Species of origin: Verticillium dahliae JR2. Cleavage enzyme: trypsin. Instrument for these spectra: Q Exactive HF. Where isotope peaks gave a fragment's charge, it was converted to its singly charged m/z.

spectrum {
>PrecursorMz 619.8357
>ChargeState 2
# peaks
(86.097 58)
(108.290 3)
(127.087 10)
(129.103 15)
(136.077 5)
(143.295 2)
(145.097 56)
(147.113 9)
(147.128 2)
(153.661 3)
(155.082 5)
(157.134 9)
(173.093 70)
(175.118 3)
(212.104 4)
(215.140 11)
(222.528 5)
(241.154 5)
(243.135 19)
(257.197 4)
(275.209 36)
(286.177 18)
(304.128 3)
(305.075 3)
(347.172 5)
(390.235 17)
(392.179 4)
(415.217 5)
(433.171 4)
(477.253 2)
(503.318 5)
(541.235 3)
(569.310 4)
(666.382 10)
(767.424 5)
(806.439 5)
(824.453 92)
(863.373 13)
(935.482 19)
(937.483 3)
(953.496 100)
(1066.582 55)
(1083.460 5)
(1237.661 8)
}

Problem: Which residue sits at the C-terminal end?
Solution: The residue is lysine (K).

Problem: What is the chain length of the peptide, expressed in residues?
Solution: The peptide is 11 residues long.

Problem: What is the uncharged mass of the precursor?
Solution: Taking the proton mass 1.00728 off the m/z and then multiplying by 2 gives 1237.657 Da.

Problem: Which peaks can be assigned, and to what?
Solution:
  86.097 immonium L/I
  129.103 y1-H2O+
  136.077 immonium Y
  145.097 a2+
  147.113 y1+
  155.082 b2-H2O+
  173.093 b2+
  215.140 internal IE-CO
  243.135 internal IE
  257.197 y2-H2O+
  275.209 y2+
  286.177 b3+
  390.235 y3+
  415.217 b4+
  477.253 y8++
  503.318 y4+
  569.310 y10++
  666.382 y5+
  767.424 y6+
  806.439 y7-H2O+
  824.453 y7+
  935.482 y8-H2O+
  953.496 y8+
  1066.582 y9+

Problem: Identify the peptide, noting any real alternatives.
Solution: {"TAIEGTYIDKK": 0.99}

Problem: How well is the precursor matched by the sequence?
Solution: Error +1.2 ppm vs. calculated m/z 619.8350.

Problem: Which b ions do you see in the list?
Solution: b2, b3 and b4.